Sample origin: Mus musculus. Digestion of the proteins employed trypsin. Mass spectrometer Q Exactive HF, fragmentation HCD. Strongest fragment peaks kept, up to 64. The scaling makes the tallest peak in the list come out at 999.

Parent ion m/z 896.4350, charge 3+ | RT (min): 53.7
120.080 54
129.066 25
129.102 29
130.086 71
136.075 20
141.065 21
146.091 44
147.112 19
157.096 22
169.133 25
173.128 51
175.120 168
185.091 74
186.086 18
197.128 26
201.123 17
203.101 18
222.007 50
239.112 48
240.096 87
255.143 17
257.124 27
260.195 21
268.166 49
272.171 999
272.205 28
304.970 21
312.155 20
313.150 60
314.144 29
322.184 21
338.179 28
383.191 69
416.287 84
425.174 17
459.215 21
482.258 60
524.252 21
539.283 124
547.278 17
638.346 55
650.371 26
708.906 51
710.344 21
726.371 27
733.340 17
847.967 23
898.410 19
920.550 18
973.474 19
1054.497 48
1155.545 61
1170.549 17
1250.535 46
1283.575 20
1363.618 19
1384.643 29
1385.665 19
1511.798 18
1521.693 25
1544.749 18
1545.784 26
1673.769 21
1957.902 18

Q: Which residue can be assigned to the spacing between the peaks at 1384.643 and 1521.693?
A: Gap: 137.050 | Match: histidine (H) | Residue mass: 137.059

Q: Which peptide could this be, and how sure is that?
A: TTQQGQVYFLHTQTGVSTWHDPR, 99%

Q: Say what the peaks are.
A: 175.120 = y1 +R, 272.171 = y2 +P, 524.252 = y4 +HD, 898.410 = y7 +STW, 1054.497 = y9 +GV, 1155.545 = y10 +T, 1384.643 = y12 +TQ, 1521.693 = y13 +H, 203.101 = b2 +TT, 459.215 = b4 +QQ, 255.143 = y2-NH3, 1170.549 = y20-NH3 2+, 185.091 = b2-H2O, 313.150 = b3-H2O, 1673.769 = b15-NH3, 129.102 = internal GV-CO, 157.096 = internal GV, 186.086 = internal QG, 239.112 = internal HT, 257.124 = internal QQ, 314.144 = internal QQG, 120.080 = Imm-F, 136.075 = Imm-Y

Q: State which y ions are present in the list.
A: y1, y2, y4, y7, y9, y10, y12 and y13.

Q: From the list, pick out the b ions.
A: b2 and b4.

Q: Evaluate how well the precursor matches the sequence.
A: A theoretical m/z of 896.4369 puts the error at -2.1 ppm.